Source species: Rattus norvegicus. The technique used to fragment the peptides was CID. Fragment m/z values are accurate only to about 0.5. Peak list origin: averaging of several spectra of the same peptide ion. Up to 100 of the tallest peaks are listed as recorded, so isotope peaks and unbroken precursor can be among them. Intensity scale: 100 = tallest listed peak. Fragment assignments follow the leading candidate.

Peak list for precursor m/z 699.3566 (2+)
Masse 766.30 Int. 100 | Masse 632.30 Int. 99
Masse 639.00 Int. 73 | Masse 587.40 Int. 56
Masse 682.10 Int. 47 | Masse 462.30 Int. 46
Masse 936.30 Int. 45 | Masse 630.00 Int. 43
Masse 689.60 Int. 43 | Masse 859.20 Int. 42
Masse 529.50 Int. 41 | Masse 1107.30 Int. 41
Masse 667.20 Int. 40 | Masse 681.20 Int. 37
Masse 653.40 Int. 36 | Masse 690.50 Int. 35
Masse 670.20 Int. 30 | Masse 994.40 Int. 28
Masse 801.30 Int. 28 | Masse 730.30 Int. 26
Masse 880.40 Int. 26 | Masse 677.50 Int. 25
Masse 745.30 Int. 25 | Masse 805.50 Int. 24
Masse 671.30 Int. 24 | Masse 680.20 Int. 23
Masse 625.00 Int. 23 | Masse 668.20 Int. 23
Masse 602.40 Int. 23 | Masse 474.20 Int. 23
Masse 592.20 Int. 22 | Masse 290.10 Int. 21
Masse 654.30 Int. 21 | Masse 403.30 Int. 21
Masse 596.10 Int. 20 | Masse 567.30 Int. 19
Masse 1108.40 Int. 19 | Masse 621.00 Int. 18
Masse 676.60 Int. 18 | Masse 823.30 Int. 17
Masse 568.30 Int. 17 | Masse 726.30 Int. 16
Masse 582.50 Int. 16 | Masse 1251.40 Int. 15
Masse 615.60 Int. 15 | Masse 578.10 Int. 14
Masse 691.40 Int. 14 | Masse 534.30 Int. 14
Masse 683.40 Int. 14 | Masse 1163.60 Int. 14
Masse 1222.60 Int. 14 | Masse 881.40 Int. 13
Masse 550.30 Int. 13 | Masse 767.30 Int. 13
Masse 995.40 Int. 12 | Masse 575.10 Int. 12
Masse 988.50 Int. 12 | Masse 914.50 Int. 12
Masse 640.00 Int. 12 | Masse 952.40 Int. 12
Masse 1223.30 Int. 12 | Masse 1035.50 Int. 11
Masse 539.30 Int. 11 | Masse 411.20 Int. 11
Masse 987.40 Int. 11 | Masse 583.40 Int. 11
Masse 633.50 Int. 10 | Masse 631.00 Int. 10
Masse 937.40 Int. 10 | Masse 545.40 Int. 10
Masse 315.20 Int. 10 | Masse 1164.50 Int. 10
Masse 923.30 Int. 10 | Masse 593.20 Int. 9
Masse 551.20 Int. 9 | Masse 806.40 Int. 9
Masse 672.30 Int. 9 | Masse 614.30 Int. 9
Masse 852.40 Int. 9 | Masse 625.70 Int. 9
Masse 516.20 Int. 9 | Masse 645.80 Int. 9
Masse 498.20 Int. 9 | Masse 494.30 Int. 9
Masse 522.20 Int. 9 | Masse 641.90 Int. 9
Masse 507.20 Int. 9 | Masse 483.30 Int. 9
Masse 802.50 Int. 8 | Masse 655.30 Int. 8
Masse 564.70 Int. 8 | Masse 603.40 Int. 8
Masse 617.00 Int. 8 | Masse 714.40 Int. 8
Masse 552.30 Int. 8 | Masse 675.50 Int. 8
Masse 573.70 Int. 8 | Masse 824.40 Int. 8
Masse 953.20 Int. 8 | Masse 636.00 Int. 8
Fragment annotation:
ion	m/z
y4	462.30
y5	575.10
y6	632.30
y7	745.30
y8	859.20
y9	987.40
y9++	494.30
y10++	587.40
b3	411.20
b4	539.30
b5	653.40
b6	766.30
b7	823.30
b8	936.30
b11	1251.40
b4-NH3	522.20
b5-NH3	636.00
b6 13C	767.30
b7 13C	824.40
b8 13C	937.40
Proposed sequence: Q[Gln->pyro-Glu]IWQNLGLDEAK, 99%
Formula: C63H96N16O20 | Calculated monoisotopic mass: 1396.6987 Da | Cleavages seen: 8 of 11 | Protein match: Alanine--tRNA ligase, cytoplasmic (Aars1, P50475) | Position in protein: 154-165